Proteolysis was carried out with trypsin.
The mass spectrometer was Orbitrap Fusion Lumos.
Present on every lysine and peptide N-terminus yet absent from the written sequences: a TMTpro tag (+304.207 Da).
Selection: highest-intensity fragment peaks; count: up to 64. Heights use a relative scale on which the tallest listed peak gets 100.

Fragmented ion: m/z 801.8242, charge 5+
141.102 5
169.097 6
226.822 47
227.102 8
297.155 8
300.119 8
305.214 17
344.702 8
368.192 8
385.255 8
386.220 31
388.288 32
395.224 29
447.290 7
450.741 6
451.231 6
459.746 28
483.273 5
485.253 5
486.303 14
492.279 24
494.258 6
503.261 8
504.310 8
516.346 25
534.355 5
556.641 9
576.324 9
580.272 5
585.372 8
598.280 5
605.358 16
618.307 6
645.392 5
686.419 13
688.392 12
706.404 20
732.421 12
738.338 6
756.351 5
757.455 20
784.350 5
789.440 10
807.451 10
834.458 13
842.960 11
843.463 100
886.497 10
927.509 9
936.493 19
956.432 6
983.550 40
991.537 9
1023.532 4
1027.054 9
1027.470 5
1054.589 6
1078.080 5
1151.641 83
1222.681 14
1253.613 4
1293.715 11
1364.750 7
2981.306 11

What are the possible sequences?
- AAGTTTESETKPAGAATEGTAEAAAPAPEATVTPIR, very strong

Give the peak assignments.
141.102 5 internal PA-CO
169.097 6 internal PA
226.822 47 unassigned
227.102 8 internal PE
297.155 8 internal PAGA
300.119 8 unassigned
305.214 17 cleaved tag
344.702 8 unassigned
368.192 8 internal PAGAA
385.255 8 y(3)
386.220 31 unassigned
388.288 32 unassigned
395.224 29 unassigned
447.290 7 b(2)
450.741 6 unassigned
451.231 6 unassigned
459.746 28 unassigned
483.273 5 y(9)-H2O++
485.253 5 unassigned
486.303 14 y(4)
492.279 24 y(9)++
494.258 6 unassigned
503.261 8 unassigned
504.310 8 b(3)
516.346 25 internal TK-H2O
534.355 5 internal TK
556.641 9 unassigned
576.324 9 y(11)++
580.272 5 unassigned
585.372 8 y(5)
598.280 5 unassigned
605.358 16 b(4)
618.307 6 unassigned
645.392 5 unassigned
686.419 13 y(6)
688.392 12 b(5)-H2O
706.404 20 b(5)
732.421 12 unassigned
738.338 6 unassigned
756.351 5 unassigned
757.455 20 y(7)
784.350 5 unassigned
789.440 10 b(6)-H2O
807.451 10 b(6)
834.458 13 b(11)-H2O++
842.960 11 unassigned
843.463 100 b(11)++
886.497 10 y(8)
927.509 9 b(13)++
936.493 19 b(7)
956.432 6 unassigned
983.550 40 y(9)
991.537 9 b(15)++
1023.532 4 b(8)
1027.054 9 b(16)++
1027.470 5 unassigned
1054.589 6 y(10)
1078.080 5 unassigned
1151.641 83 y(11)
1222.681 14 y(12)
1253.613 4 b(10)
1293.715 11 y(13)
1364.750 7 y(14)
2981.306 11 unassigned

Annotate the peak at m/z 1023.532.
The annotation at m/z 1023.532 is b(8), which stands for the first 8 residues (AAGTTTES), charge 1+.

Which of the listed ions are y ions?
y3, y4, y5, y6, y7, y8, y9, y10, y11, y12, y13 and y14.